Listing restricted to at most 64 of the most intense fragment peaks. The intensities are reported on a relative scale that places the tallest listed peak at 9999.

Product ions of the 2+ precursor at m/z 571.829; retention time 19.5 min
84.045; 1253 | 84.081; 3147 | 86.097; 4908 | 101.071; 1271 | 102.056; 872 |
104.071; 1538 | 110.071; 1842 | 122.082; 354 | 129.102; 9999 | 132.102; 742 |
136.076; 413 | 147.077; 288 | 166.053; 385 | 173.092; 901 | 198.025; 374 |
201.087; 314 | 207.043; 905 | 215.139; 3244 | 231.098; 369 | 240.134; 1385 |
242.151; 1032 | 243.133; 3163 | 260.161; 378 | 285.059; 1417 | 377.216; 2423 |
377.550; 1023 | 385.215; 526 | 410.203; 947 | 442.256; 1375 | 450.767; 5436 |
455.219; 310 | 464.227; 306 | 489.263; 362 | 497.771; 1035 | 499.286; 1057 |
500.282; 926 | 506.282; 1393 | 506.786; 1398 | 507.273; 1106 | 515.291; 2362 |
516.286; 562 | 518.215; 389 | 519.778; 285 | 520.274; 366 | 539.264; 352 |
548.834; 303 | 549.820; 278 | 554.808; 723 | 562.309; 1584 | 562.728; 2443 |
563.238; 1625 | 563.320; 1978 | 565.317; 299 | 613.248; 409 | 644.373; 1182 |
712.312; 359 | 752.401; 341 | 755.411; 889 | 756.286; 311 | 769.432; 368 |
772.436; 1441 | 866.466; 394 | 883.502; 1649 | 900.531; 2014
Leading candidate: LEKQKQQQL
Probability correct: 99%
Modified residues: none | Formula: C49H87N15O16 | Bonds covered: 7 of 8 | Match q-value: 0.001 | Protein's organism: Homo sapiens | Observed mass: 1141.643 Da | Order not shown by the fragments: none
Fragment ions:
- 84.045: imm. E-H2O
- 84.081: imm. K-NH3
- 86.097: imm. L/I
- 101.071: imm. Q
- 102.056: imm. E
- 132.102: y1
- 215.139: a2
- 242.151: y2-H2O
- 243.133: b2
- 260.161: y2
- 442.256: b7++
- 450.767: y7++
- 497.771: b8-NH3++
- 499.286: b4
- 506.282: b8++
- 506.786: b8++ iso1
- 515.291: y8++
- 516.286: y4
- 563.320: precursor-NH3++
- 644.373: y5
- 755.411: y6-NH3
- 772.436: y6
- 866.466: b7-NH3
- 883.502: b7
- 900.531: y7

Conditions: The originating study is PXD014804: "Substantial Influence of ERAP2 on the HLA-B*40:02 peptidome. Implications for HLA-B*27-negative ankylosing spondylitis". This one is from Homo sapiens. Sample details: strain: HMy2.C1R transfected with HLA-B*40:02; material: B lymphoblastoid cells; extract: HLA class I-bound peptides (W6/32 immunoaffinity, acid elution). The workflow contained no protease digestion step. Note that the data were acquired on Q Exactive with HCD fragmentation.